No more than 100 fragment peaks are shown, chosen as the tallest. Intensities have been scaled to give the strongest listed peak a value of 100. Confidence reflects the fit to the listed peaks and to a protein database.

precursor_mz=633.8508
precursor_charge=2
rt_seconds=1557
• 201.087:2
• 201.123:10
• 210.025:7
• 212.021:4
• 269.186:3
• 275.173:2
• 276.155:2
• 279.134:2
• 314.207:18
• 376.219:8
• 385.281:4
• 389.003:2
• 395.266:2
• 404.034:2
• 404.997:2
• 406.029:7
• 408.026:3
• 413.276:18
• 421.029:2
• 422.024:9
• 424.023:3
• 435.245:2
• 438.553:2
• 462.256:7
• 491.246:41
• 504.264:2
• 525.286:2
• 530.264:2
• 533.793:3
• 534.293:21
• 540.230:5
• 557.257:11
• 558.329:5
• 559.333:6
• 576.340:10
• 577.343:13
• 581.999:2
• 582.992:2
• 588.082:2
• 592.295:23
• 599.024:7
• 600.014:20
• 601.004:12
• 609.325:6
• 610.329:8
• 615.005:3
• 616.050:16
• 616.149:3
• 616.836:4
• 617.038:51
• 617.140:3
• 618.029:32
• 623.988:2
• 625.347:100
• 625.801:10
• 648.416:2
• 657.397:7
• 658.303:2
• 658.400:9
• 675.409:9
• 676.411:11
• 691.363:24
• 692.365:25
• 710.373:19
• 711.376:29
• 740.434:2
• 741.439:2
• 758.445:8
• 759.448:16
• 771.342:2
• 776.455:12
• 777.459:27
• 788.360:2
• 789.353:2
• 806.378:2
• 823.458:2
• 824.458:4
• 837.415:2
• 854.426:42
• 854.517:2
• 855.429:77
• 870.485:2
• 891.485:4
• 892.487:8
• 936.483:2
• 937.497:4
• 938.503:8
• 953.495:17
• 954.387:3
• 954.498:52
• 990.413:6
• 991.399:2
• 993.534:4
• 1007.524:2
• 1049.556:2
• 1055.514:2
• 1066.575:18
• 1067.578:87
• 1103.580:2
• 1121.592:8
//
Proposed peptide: TVIVYVTDTQK
ID confidence: 99%
Calculated monoisotopic mass: 1265.6867 Da; Error: +0.3 ppm; Share of listed intensity explained: 25%; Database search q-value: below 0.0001; Residues the ladder does not order: T1-V2, Q10-K11
Peak assignments: 201.123 (b2), 275.173 (y2), 314.207 (b3), 376.219 (y3), 385.281 (a4), 395.266 (b4-H2O), 413.276 (b4), 491.246 (y4), 533.793 (y9++), 558.329 (b5-H2O), 576.340 (b5), 592.295 (y5), 657.397 (b6-H2O), 675.409 (b6), 691.363 (y6), 758.445 (b7-H2O), 776.455 (b7), 854.426 (y7), 891.485 (b8), 953.495 (y8), 1049.556 (y9-NH3), 1066.575 (y9)

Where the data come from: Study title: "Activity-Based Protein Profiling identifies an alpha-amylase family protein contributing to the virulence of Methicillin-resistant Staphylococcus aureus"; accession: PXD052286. The sample analysed here came from Staphylococcus aureus. Sample conditions: strain: USA300 JE2; material: cells; medium: tryptic soy agar with 100 mM MgCl2; time: 24 h growth; extract: streptavidin enrichment of probe-labelled proteins. The digest was prepared with trypsin. Instrument: LTQ Orbitrap (fragmentation by CID).